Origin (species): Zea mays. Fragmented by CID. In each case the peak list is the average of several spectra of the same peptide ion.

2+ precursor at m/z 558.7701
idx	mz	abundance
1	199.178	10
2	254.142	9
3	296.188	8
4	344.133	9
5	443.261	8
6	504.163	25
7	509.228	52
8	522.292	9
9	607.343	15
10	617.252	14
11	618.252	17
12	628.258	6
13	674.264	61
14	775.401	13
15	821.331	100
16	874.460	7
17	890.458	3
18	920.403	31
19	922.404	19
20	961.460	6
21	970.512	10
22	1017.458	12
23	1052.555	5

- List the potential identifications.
  VPVFGIC[Carbamidomethyl]MGH
How sure: 99%

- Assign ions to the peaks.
  344.133 y3, 504.163 y4, 617.252 y5, 674.264 y6, 821.331 y7, 920.403 y8, 1017.458 y9, 509.228 y9++, 296.188 b3, 443.261 b4, 961.460 b9

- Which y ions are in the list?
  y3, y4, y5, y6, y7, y8 and y9.

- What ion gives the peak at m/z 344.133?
  The peak at m/z 344.133 belongs to y3, i.e. the last 3 residues (MGH), charge 1+.

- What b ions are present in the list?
  b3, b4 and b9.